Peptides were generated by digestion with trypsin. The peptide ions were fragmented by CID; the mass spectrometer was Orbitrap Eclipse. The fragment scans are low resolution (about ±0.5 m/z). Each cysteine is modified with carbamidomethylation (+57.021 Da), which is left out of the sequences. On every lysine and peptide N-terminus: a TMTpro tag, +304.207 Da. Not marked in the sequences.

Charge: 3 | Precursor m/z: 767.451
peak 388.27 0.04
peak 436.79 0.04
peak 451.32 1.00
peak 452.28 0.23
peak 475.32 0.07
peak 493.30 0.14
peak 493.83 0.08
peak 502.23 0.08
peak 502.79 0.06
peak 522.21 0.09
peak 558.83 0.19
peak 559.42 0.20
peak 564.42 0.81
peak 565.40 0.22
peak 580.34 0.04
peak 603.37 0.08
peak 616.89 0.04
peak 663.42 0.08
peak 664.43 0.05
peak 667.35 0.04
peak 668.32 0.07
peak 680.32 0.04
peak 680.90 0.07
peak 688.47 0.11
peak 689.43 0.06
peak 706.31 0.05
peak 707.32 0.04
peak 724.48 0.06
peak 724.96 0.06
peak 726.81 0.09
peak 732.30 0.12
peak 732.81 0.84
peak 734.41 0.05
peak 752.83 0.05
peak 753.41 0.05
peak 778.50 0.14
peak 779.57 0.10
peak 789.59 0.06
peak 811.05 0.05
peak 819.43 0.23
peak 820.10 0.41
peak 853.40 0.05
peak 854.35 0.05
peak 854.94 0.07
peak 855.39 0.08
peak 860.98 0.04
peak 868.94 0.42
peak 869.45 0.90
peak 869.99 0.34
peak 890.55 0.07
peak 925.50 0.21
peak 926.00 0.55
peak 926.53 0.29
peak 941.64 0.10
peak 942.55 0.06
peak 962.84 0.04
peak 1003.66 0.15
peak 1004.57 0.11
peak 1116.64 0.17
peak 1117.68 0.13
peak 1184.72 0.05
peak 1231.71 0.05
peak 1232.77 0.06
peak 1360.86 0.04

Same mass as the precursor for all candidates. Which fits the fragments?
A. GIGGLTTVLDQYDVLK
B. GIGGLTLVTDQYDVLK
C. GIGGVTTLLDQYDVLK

Candidate C: GIGGVTTLLDQYDVLK. Match counts for b and y ions: 10 for A, 9 for B and 14 for C.

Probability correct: 99%
Assigned peaks:
y1	451.32
y2	564.42
y3	663.42
y4	778.50
y5	941.64
y7	1184.72
b2	475.32
b5	688.47
b6	789.59
b7	890.55
b8	1003.66
b8++	502.23
b9	1116.64
b9++	558.83
b10	1231.71
b11++	680.32
b13++	819.43
b14++	869.45
b15++	926.00
b8-H2O++	493.30
y1 M+1	452.28
y2 M+1	565.40
y3 M+1	664.43
b5 M+1	689.43
y5 M+1	942.55
b8 M+1	1004.57
b9 M+1	1117.68